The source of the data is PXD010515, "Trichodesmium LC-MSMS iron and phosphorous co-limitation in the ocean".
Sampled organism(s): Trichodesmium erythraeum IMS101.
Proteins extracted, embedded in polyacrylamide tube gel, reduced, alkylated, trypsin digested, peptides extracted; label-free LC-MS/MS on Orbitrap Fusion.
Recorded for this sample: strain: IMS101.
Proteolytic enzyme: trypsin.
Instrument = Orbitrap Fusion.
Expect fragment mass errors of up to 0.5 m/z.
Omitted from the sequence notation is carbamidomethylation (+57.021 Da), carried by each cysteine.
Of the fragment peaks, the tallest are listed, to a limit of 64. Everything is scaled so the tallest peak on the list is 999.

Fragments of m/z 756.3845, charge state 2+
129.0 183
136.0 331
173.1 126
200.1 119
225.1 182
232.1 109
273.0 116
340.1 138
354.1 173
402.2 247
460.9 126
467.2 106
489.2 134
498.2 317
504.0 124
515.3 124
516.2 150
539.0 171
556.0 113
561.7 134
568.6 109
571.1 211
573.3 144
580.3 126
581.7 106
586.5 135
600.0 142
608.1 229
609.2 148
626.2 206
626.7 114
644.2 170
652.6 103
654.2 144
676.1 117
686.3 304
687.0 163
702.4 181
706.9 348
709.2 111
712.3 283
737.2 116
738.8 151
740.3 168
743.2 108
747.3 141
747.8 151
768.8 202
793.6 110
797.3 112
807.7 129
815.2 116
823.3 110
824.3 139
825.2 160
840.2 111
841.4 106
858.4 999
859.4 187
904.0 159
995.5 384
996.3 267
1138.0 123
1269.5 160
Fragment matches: y2 at 232.1 | y4 at 402.2 | y5 at 515.3 | y8 at 858.4 | y9 at 995.5 | y9²⁺ at 498.2 | y11²⁺ at 644.2 | b2 at 225.1 | b3 at 354.1 | b5 at 654.2 | y7-NH3 at 740.3 | y11-H2O at 1269.5 | b6-H2O at 737.2 | a4 at 489.2 | a5 at 626.2 | precursor-H2O²⁺ at 747.3 | imm Y at 136.0 | y8 iso1 at 859.4 | y9 iso1 at 996.3
Possible peptides:
  [-17.0265]-QIEYHTNQIGIGR (almost certain)
Mods: cyclisation to pyroglutamate on the N-terminus | Chemical formula: C66H102N20O21 | Precursor mass error: +1.1 ppm | Intensity explained: 41% | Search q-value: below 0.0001 | Protein match: 2,3-bisphosphoglycerate-independent phosphoglycerate mutase (gpmI, Q117D6) | Protein positions: 169-181 | Order not fixed by the main ion series: Q1-I2, T6-Q8, G10-I11, G12-R13